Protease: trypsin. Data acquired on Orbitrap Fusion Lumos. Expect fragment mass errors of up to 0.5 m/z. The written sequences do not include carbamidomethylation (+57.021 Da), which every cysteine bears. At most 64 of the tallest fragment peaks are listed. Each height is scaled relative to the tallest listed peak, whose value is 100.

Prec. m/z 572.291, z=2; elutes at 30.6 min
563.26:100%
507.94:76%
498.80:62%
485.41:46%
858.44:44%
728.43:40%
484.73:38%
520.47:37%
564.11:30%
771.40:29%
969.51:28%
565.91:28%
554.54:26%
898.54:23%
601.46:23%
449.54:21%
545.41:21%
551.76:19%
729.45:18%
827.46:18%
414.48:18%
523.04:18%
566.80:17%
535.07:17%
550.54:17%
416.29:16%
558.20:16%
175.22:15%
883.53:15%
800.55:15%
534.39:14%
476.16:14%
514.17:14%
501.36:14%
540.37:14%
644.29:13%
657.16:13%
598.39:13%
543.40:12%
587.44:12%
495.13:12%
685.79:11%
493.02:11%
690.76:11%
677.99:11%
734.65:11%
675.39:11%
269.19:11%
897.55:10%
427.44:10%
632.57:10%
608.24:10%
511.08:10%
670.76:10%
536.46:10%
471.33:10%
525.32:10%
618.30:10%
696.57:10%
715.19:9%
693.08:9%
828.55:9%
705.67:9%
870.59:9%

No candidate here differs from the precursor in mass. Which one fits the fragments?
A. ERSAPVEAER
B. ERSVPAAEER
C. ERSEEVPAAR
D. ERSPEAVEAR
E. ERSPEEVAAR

Answer: E
Totals of matched b and y ions: 6 for A, 6 for B, 10 for C, 10 for D and 13 for E.

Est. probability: 99%
Assigned peaks:
175.22	y1
416.29	y4
545.41	y5
771.40	y7
858.44	y8
507.94	y9++
728.43	b6
827.46	b7
898.54	b8
969.51	b9
485.41	b9++
269.19	b2-NH3
563.26	parent-H2O++
729.45	b6 M+1
828.55	b7 M+1